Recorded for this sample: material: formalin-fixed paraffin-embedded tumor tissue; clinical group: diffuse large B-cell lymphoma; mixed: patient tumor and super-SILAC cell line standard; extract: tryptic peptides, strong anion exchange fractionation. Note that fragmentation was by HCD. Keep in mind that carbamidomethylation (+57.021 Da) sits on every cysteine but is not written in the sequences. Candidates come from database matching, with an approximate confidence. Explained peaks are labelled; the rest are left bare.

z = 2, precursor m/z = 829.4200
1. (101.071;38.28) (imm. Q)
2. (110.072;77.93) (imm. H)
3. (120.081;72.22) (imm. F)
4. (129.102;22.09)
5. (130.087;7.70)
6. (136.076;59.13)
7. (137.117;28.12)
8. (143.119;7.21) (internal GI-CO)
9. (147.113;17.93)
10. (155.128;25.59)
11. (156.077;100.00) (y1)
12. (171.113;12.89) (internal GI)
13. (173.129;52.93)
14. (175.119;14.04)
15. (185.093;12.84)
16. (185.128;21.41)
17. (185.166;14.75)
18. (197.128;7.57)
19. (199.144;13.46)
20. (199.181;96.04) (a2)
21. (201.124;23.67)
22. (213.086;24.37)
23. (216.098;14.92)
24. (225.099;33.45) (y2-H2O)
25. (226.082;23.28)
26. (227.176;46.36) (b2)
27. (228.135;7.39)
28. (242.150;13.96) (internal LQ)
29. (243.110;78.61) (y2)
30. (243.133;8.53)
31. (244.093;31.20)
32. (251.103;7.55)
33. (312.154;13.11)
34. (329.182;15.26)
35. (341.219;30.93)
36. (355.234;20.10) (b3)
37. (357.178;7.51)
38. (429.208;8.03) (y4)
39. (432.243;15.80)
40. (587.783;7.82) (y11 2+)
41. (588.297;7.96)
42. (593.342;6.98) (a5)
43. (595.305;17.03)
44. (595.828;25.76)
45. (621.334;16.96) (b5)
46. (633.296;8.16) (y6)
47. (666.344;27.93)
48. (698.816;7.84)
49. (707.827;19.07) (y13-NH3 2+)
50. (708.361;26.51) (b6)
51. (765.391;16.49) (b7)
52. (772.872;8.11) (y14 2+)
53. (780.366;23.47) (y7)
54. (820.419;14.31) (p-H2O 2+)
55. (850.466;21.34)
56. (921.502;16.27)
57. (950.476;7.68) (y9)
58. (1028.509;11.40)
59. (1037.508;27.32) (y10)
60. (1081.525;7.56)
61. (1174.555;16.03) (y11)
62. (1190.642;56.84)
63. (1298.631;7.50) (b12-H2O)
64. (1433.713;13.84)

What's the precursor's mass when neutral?
The calculation (m/z − 1.00728) × 2 returns 1656.825 Da.

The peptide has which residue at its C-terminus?
Histidine, written H.

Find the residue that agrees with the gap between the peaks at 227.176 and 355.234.
The separation is 128.058, consistent with glutamine (Q) at residue mass 128.059.

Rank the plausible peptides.
LLQEHSGIFGFSVSH
Confidence in the match: almost certain, 99%
Other candidates: none found

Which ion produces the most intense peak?
m/z 156.077 = y1; the last residue (H), charge 1+.

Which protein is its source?
Guanylate kinase (GUK1, Q16774), residues 24 to 38.

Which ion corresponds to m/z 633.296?
It is y6 at m/z 633.296: the last 6 residues (GFSVSH), charge 1+.

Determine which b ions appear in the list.
b2, b3, b5, b6 and b7.